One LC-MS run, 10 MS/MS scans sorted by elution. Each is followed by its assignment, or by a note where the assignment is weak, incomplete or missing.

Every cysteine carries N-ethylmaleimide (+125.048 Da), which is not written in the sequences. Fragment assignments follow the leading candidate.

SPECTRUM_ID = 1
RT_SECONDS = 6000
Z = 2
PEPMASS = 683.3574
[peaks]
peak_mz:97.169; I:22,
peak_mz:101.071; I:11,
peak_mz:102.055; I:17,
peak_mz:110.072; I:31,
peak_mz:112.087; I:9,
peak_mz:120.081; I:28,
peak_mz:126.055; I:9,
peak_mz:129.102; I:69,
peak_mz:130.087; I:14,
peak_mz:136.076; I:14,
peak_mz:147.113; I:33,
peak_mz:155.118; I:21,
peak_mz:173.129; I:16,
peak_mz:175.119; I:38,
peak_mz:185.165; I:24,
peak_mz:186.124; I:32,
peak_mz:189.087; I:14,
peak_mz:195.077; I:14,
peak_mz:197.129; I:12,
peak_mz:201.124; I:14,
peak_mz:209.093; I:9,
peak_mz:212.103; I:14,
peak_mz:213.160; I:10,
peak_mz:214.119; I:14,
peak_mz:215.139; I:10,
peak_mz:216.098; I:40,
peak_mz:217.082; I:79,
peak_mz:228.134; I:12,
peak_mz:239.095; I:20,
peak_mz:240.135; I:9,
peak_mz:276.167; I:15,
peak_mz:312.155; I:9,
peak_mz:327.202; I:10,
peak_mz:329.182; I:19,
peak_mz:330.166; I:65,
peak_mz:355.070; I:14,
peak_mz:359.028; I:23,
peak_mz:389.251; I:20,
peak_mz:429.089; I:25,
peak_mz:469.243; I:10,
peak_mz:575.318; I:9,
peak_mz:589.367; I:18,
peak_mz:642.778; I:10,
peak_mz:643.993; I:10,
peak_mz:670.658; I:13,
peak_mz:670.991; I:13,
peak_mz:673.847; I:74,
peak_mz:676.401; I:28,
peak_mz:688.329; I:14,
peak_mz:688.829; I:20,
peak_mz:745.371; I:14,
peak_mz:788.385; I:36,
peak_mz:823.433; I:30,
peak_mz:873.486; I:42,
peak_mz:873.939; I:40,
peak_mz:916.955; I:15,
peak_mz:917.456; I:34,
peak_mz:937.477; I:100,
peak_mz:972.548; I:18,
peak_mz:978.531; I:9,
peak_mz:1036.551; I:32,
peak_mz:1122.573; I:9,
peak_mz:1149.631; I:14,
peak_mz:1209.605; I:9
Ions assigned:
m/z 175.119: y1
m/z 276.167: y2
m/z 389.251: y3
m/z 589.367: y5
m/z 676.401: y6
m/z 823.433: y7
m/z 937.477: y8
m/z 469.243: y8++
m/z 1036.551: y9
m/z 1149.631: y10
m/z 575.318: y10++
m/z 217.082: b2
m/z 330.166: b3
m/z 972.548: y9-CH4SO
m/z 312.155: b3-H2O
m/z 189.087: a2
m/z 327.202: LVN internal
m/z 112.087: Imm-R-NH3
Likeliest peptide: SQ[+0.9840]LVNM[+15.9949]STVLTR (high, 98%)
Formula: C56H100N16O21S; Precursor error: +2.4 ppm; Bonds covered: 9 of 11; Organism: Drosophila melanogaster

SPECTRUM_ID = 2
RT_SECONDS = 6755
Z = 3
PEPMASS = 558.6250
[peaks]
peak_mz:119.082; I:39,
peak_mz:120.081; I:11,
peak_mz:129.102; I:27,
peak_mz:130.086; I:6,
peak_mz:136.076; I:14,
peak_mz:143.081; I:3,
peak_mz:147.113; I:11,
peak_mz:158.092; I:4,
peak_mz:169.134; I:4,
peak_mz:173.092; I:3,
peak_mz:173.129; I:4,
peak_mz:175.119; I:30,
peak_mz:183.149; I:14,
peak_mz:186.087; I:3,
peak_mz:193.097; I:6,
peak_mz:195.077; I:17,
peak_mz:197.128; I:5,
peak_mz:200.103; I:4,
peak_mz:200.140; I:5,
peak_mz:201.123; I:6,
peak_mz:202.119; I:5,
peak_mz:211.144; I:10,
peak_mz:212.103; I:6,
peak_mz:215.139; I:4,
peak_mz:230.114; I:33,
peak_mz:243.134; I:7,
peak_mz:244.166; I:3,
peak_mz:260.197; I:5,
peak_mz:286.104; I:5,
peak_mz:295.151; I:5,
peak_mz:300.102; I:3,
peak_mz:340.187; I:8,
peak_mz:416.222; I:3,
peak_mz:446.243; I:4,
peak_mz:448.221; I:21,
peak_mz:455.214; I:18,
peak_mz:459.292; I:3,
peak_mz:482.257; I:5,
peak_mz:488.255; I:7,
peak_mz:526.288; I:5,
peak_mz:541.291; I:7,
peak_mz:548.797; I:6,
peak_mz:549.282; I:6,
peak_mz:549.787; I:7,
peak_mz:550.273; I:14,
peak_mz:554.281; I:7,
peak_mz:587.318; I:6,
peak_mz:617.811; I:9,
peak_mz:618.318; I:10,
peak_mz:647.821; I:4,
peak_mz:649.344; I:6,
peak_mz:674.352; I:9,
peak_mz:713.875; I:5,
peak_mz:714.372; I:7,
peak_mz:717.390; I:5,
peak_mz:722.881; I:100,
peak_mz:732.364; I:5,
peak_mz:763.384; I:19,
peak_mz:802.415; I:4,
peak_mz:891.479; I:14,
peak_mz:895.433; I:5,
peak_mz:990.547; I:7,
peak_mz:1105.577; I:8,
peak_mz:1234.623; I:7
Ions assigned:
m/z 175.119: y1
m/z 550.273: y4
m/z 649.344: y5
m/z 763.384: y6
m/z 891.479: y7
m/z 446.243: y7++
m/z 990.547: y8
m/z 1105.577: y9
m/z 1234.623: y10
m/z 617.811: y10++
m/z 674.352: y11++
m/z 722.881: y12++
m/z 482.257: y12+++
m/z 230.114: b2
m/z 158.092: y1-NH3
m/z 713.875: y12-H2O++
m/z 714.372: y12-NH3++
m/z 212.103: b2-H2O
m/z 202.119: a2
m/z 183.149: PL-CO internal
m/z 211.144: PL internal
m/z 215.139: LE-CO internal
m/z 243.134: LE internal
m/z 340.187: PLE internal
m/z 455.214: PLED internal
m/z 554.281: PLEDV internal
m/z 618.318: y10++ iso1
Likeliest peptide: TQPLEDVKNVAW[+3.9949]NR (fairly high, 85%) or something unlisted (very low, 15%)
Formula: C72H116N22O24; Precursor error: -0.1 ppm; Bonds covered: 10 of 13; Organism: Drosophila melanogaster

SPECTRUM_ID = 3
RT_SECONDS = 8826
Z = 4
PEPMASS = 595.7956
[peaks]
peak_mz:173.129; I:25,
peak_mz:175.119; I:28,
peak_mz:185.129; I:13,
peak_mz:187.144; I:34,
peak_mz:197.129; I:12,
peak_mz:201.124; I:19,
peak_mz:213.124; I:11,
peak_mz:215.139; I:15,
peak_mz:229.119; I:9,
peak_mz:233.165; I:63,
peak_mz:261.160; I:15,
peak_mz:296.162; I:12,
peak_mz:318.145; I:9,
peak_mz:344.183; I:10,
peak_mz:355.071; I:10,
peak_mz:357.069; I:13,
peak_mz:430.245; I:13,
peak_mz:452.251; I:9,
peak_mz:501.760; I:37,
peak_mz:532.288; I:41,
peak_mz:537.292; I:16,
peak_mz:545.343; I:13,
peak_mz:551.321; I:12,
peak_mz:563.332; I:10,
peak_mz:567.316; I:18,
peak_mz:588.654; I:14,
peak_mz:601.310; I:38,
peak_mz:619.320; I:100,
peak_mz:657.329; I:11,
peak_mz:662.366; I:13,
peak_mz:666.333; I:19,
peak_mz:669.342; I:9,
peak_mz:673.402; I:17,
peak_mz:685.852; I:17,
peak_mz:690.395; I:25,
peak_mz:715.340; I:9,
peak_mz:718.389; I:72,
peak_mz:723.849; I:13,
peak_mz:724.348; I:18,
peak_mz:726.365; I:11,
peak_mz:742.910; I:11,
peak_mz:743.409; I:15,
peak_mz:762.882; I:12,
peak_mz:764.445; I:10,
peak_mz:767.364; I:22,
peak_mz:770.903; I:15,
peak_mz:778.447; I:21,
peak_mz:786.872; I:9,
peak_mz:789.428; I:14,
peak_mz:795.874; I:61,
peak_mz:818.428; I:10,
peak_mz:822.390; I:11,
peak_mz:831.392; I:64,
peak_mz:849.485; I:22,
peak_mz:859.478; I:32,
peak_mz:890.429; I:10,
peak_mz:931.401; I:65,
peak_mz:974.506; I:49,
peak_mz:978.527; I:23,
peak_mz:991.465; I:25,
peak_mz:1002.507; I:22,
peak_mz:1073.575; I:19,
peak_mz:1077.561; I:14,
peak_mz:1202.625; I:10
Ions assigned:
m/z 175.119: y1
m/z 545.343: y4
m/z 673.402: y5
m/z 859.478: y6
m/z 430.245: y6++
m/z 974.506: y7
m/z 1073.575: y8
m/z 537.292: y8++
m/z 1202.625: y9
m/z 666.333: y10++
m/z 723.849: y11++
m/z 767.364: y12++
m/z 795.874: y13++
m/z 831.392: y14++
m/z 532.288: b4
m/z 619.320: b5
m/z 718.389: b6
m/z 789.428: b7
m/z 657.329: y10-H2O++
m/z 715.340: y11-NH3++
m/z 786.872: y13-H2O++
m/z 822.390: y14-H2O++
m/z 601.310: b5-H2O
m/z 690.395: a6
m/z 201.124: EV-CO internal
m/z 229.119: EV internal
m/z 233.165: LF-CO internal
m/z 261.160: LF internal
m/z 724.348: y11++ iso1
Likeliest peptide: RLFDSVAGSDEEVDWQELKR picked at isotope +1 (high, 99%)
Formula: C103H159N29O36; Bonds covered: 14 of 19; Organism: Drosophila melanogaster

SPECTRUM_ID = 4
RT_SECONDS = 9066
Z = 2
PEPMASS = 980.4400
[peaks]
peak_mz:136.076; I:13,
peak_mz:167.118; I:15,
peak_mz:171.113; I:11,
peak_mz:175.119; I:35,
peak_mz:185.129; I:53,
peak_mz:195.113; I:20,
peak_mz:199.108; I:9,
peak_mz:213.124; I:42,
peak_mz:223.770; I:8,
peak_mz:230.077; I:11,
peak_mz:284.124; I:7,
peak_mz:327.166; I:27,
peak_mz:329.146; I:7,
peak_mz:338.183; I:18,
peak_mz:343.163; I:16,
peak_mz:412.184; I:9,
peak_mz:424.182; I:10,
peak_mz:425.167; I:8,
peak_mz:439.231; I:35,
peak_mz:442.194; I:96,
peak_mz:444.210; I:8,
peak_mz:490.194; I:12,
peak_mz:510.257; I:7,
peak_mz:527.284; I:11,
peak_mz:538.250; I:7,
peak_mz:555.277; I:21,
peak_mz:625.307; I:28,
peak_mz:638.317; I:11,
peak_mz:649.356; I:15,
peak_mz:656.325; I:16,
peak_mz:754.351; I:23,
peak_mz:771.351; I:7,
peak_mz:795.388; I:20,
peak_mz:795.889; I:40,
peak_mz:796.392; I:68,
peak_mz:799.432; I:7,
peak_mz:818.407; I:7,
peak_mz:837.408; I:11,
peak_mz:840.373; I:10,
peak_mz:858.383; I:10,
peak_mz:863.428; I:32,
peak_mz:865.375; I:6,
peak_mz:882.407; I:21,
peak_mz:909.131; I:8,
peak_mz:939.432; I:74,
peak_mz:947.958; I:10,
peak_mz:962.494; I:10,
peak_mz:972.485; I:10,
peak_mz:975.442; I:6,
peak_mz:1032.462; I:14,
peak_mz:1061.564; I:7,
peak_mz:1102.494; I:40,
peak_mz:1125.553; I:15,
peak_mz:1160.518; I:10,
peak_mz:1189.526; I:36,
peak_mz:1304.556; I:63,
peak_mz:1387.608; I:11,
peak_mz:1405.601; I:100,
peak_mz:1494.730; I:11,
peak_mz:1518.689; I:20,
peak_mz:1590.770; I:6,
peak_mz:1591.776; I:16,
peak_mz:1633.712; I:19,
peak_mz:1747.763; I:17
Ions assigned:
m/z 175.119: y1
m/z 338.183: y2
m/z 439.231: y3
m/z 625.307: y4
m/z 754.351: y5
m/z 882.407: y6
m/z 939.432: y7
m/z 1102.494: y8
m/z 1189.526: y9
m/z 1304.556: y10
m/z 1405.601: y11
m/z 1518.689: y12
m/z 1633.712: y13
m/z 1747.763: y14
m/z 213.124: b2
m/z 327.166: b3
m/z 442.194: b4
m/z 555.277: b5
m/z 656.325: b6
m/z 771.351: b7
m/z 858.383: b8
m/z 865.375: y6-NH3
m/z 195.113: b2-H2O
m/z 424.182: b4-H2O
m/z 425.167: b4-NH3
m/z 538.250: b5-NH3
m/z 638.317: b6-H2O
m/z 840.373: b8-H2O
m/z 185.129: a2
m/z 527.284: a5
m/z 230.077: ND internal
m/z 329.146: VND internal
m/z 343.163: NDL internal
m/z 444.210: NDLT internal
m/z 136.076: Imm-Y
Likeliest peptide: [+42.0106]-AVNDLTDSYGQEWTYR (low, 55%) or something unlisted (low, 45%)

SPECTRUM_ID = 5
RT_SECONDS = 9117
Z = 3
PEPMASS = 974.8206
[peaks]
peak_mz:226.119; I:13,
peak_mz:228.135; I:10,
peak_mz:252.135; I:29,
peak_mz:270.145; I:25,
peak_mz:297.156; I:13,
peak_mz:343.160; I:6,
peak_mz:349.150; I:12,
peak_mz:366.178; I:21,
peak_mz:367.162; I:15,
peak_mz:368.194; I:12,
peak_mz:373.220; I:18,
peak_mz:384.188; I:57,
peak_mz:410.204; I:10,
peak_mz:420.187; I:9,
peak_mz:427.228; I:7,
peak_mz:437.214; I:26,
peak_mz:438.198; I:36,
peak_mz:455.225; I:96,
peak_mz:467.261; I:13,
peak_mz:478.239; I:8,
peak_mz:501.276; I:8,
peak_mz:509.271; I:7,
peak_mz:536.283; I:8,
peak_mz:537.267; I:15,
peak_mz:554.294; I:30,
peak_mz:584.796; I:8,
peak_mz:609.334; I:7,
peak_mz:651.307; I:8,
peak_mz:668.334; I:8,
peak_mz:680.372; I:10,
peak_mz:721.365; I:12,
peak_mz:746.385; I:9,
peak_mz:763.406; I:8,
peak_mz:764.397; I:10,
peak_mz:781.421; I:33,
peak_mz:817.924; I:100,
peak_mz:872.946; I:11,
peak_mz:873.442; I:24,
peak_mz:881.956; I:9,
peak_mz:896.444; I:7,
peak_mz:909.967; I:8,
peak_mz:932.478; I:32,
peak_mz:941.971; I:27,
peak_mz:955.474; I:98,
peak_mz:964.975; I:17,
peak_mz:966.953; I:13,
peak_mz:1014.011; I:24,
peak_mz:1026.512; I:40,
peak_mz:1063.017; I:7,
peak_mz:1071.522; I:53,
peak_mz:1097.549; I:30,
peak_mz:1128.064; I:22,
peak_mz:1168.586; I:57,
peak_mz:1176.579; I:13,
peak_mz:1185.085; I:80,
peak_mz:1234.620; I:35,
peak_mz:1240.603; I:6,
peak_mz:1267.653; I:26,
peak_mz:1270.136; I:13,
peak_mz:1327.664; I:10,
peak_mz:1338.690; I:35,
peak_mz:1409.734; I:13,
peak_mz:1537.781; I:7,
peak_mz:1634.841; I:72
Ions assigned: nothing assigned
Likeliest peptide: not identified

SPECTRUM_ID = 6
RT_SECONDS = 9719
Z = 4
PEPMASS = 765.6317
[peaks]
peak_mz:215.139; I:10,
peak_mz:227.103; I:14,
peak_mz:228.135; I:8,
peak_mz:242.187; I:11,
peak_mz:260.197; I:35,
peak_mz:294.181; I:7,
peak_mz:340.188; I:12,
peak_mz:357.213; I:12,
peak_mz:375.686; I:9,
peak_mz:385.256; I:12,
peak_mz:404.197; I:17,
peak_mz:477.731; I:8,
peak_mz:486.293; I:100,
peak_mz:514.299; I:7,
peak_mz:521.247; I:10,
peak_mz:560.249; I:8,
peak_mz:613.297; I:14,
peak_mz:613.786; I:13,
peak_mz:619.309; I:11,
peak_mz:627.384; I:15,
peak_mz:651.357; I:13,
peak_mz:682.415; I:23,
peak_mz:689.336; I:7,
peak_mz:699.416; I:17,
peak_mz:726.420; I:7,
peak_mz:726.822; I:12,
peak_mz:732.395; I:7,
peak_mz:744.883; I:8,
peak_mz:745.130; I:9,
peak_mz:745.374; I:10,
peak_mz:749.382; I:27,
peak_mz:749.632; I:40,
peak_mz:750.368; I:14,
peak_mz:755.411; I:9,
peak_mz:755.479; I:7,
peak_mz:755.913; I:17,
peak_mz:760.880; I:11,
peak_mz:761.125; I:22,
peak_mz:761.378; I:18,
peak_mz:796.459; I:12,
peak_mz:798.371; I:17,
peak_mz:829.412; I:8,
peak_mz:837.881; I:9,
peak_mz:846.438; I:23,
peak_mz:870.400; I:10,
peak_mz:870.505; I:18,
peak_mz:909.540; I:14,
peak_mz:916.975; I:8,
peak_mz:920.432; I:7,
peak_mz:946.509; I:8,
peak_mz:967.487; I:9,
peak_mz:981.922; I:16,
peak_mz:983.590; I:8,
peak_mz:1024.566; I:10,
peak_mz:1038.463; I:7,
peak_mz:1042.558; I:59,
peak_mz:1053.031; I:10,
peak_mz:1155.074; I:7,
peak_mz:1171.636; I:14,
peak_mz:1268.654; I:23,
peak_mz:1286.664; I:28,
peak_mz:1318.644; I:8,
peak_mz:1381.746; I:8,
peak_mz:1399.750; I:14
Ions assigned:
m/z 385.256: y3
m/z 514.299: y4
m/z 627.384: y5
m/z 755.479: y6
m/z 870.505: y7
m/z 983.590: y8
m/z 916.975: y16++
m/z 1053.031: y19++
m/z 1155.074: y21++
m/z 750.368: b6
m/z 375.686: b6++
m/z 404.197: b7++
m/z 477.731: b8++
m/z 521.247: b9++
m/z 613.786: b11++
m/z 981.922: b18++
m/z 1038.463: b19++
m/z 749.382: p-CH4SO++++
m/z 760.880: p-H2O++++
m/z 761.125: p-NH3++++
m/z 340.188: LEP internal
m/z 357.213: IDK internal
m/z 749.632: p-CH4SO++++ iso1
m/z 761.378: p-NH3++++ iso1
Likeliest peptide: RDNNLHGFSGQTM[+15.9949]NSASELIDKLEPIR picked at isotope +1 (high, 99%)
Formula: C128H208N40O45S; Bonds covered: 12 of 26

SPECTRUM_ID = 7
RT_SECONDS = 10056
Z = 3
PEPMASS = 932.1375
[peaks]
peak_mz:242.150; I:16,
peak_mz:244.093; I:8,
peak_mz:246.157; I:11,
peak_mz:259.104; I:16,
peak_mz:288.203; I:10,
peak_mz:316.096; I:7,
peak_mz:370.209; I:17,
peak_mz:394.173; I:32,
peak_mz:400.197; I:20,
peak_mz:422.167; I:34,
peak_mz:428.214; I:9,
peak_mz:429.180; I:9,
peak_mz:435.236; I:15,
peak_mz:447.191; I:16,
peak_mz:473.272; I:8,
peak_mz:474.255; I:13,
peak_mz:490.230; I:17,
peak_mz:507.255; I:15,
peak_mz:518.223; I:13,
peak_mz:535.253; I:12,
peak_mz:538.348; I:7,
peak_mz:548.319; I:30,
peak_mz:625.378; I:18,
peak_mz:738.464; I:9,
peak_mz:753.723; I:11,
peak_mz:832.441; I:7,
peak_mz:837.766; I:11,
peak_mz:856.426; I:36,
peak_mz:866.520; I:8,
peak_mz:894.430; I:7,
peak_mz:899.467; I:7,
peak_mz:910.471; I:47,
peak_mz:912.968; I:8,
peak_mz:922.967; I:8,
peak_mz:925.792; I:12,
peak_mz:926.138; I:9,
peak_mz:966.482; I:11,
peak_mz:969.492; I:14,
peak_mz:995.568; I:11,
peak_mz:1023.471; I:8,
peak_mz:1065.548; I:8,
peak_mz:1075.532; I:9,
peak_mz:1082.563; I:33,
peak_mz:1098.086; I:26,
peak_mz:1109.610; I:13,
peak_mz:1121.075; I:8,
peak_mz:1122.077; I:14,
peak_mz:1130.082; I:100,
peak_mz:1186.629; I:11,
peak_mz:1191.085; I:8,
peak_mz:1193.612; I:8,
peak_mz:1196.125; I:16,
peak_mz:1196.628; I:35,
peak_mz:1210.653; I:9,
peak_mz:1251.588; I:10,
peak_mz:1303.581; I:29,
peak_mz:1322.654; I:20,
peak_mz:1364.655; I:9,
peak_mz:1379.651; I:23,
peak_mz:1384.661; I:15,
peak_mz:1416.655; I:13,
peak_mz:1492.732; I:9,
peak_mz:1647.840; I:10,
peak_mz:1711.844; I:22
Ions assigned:
m/z 288.203: y2
m/z 538.348: y4
m/z 625.378: y5
m/z 738.464: y6
m/z 866.520: y7
m/z 995.568: y8
m/z 1109.610: y9
m/z 1210.653: y10
m/z 1711.844: y14
m/z 856.426: y14++
m/z 912.968: y15++
m/z 1130.082: y19++
m/z 1186.629: y20++
m/z 259.104: b3
m/z 422.167: b4
m/z 535.253: b5
m/z 1082.563: b10
m/z 1647.840: y14-CH4SO
m/z 1098.086: y19-CH4SO++
m/z 1121.075: y19-H2O++
m/z 518.223: b5-NH3
m/z 394.173: a4
m/z 507.255: a5
m/z 910.471: p-CH4SO+++
m/z 926.138: p-NH3+++
m/z 242.150: QI internal
m/z 244.093: NE internal
m/z 435.236: IPSH internal
m/z 548.319: PSHLL internal
Likeliest peptide: GSNYIPSHLLPEM[+15.9949]QTNEQISHLLR picked at isotope +1 (high, 98%)
Formula: C121H193N35O39S; Bonds covered: 13 of 23; Organism: Drosophila melanogaster

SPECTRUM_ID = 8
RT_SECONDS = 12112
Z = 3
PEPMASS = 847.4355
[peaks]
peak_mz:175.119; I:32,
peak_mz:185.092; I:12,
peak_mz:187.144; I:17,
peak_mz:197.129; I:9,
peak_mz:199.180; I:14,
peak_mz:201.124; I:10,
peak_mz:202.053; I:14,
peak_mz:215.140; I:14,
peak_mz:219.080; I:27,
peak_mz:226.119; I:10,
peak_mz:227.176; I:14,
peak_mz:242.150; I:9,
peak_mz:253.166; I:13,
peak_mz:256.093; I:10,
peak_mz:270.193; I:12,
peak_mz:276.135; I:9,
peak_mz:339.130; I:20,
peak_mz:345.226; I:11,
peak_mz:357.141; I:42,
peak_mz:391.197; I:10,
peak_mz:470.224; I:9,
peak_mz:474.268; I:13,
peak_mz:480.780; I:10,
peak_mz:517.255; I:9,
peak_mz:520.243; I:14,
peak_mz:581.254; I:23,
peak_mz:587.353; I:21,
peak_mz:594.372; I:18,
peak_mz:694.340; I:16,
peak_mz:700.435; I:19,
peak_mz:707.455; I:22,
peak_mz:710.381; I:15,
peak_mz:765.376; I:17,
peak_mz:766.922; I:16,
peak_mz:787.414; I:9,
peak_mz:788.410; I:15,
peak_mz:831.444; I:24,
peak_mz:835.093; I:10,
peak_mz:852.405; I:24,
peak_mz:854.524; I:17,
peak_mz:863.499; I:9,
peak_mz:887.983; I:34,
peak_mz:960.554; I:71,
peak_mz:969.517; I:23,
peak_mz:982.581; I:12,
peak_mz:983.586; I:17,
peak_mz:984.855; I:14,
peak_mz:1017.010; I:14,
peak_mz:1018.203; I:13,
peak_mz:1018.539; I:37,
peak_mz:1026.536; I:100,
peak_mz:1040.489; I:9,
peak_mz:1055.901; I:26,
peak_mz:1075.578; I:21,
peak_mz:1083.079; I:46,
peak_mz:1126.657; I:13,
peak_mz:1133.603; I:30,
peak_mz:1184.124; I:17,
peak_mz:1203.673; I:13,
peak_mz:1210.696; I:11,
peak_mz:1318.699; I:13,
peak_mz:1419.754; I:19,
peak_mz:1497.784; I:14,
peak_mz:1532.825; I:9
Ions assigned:
m/z 175.119: y1
m/z 345.226: y3
m/z 474.268: y4
m/z 587.353: y5
m/z 700.435: y6
m/z 863.499: y7
m/z 960.554: y8
m/z 480.780: y8++
m/z 1075.578: y9
m/z 1203.673: y10
m/z 1318.699: y11
m/z 1419.754: y12
m/z 710.381: y12++
m/z 1532.825: y13
m/z 766.922: y13++
m/z 831.444: y14++
m/z 887.983: y15++
m/z 969.517: y16++
m/z 1026.536: y17++
m/z 1083.079: y18++
m/z 1133.603: y19++
m/z 1184.124: y20++
m/z 270.193: y2-H2O
m/z 256.093: b3-H2O
m/z 357.141: b4-H2O
m/z 470.224: b5-H2O
m/z 187.144: TI-CO internal
m/z 197.129: TI-H2O internal
m/z 199.180: LI-CO internal
m/z 215.140: TI internal
m/z 227.176: LI internal
m/z 391.197: INY internal
m/z 520.243: NYLE internal
Likeliest peptide: GDTTINYLEITDKDPYLIEGLR picked at isotope +1 (high, 99%)
Formula: C113H179N27O39; Bonds covered: 19 of 21

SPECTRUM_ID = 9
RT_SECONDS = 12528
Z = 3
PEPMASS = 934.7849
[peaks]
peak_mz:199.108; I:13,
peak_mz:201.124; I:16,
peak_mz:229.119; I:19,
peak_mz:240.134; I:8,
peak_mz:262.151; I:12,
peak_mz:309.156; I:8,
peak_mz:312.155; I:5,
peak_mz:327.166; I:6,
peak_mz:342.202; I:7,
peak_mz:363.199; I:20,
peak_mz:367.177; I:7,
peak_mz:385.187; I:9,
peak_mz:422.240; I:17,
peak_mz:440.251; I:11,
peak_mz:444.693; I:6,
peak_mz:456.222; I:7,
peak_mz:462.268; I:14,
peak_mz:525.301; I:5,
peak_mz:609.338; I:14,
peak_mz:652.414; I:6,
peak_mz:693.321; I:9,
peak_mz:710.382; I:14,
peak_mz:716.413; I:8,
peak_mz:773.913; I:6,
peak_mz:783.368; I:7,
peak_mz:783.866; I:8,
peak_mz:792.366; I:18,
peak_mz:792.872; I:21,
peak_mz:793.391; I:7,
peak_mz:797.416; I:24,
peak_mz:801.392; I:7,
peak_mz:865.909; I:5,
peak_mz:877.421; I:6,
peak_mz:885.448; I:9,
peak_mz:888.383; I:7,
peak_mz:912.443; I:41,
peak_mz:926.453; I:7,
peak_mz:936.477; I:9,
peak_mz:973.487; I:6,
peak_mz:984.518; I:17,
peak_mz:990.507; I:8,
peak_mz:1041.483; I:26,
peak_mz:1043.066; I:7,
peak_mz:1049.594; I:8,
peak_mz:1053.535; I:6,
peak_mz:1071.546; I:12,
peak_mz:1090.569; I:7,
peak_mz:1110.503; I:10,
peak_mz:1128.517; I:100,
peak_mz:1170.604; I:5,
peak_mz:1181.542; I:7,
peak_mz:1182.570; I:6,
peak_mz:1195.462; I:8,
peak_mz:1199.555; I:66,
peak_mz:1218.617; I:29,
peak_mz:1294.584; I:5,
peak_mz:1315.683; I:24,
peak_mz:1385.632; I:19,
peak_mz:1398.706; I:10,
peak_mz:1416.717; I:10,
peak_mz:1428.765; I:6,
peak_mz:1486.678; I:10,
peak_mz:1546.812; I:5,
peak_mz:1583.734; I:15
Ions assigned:
m/z 262.151: y2
m/z 363.199: y3
m/z 462.268: y4
m/z 609.338: y5
m/z 710.382: y6
m/z 797.416: y7
m/z 912.443: y8
m/z 1041.483: y9
m/z 1128.517: y10
m/z 1199.555: y11
m/z 1385.632: y12
m/z 693.321: y12++
m/z 1486.678: y13
m/z 1583.734: y14
m/z 792.366: y14++
m/z 865.909: y15++
m/z 229.119: b2
m/z 342.202: b3
m/z 885.448: b7
m/z 984.518: b8
m/z 1071.546: b9
m/z 1218.617: b10
m/z 1416.717: b12
m/z 1110.503: y10-H2O
m/z 1181.542: y11-H2O
m/z 783.368: y14-H2O++
m/z 1053.535: b9-H2O
m/z 1398.706: b12-H2O
m/z 793.391: b13-NH3++
m/z 201.124: a2
m/z 199.108: PT internal
m/z 367.177: PTW-H2O internal
m/z 385.187: PTW internal
m/z 456.222: PTWA internal
m/z 783.866: y14-H2O++ iso1
m/z 792.872: y14++ iso1
Likeliest peptide: EVLNDKWVSFPTWASEDSTFVTSR picked at isotope +1 (high, 99%)
Formula: C127H185N31O41; Bonds covered: 18 of 23; Organism: Drosophila melanogaster

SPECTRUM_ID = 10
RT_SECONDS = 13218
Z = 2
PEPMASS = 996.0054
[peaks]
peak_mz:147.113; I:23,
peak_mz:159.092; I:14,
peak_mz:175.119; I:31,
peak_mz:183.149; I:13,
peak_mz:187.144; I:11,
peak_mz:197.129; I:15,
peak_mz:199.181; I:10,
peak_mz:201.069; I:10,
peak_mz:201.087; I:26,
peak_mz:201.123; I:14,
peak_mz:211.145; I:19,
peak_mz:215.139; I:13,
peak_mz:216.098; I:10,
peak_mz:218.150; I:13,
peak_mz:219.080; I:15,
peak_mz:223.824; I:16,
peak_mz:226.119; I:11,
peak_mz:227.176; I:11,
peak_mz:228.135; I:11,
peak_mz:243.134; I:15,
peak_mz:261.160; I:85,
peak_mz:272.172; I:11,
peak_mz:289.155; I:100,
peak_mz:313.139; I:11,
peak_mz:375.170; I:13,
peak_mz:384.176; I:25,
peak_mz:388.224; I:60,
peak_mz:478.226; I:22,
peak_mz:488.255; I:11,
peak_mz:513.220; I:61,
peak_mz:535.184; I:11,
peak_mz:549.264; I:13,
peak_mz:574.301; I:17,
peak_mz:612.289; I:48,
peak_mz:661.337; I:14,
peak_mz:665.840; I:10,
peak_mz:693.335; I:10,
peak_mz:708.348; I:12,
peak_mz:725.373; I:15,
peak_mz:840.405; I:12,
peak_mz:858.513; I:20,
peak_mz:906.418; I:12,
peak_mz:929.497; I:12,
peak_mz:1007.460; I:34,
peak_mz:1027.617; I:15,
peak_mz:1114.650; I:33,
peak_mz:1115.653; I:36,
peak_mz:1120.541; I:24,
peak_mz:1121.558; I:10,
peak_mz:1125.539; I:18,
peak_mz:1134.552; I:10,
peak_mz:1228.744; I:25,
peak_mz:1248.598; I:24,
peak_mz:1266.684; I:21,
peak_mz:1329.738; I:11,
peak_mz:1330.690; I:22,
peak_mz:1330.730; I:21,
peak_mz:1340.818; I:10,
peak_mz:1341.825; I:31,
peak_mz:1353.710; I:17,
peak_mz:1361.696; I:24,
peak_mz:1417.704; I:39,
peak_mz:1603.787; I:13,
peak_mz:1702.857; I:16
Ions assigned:
m/z 147.113: y1
m/z 375.170: y2
m/z 488.255: y3
m/z 665.840: y11++
m/z 1417.704: y12
m/z 1603.787: y13
m/z 1702.857: y14
m/z 289.155: b2
m/z 388.224: b3
m/z 574.301: b4
m/z 661.337: b5
m/z 1266.684: y11-CH4SO
m/z 1353.710: y12-CH4SO
m/z 261.160: a2
m/z 159.092: Imm-W
Likeliest peptide: [+26.0157]-YVVWSPDM[+15.9949]SLVALLCK (low, 40%) or something unlisted (low, 60%)

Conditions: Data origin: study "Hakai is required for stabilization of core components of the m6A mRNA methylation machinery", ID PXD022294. organism=Drosophila melanogaster. The sample: strain: S2R+; material: cells; genotype: control knockdown (lacZ dsRNA). Protease: trypsin. Spectra were recorded on Q Exactive Plus using HCD fragmentation.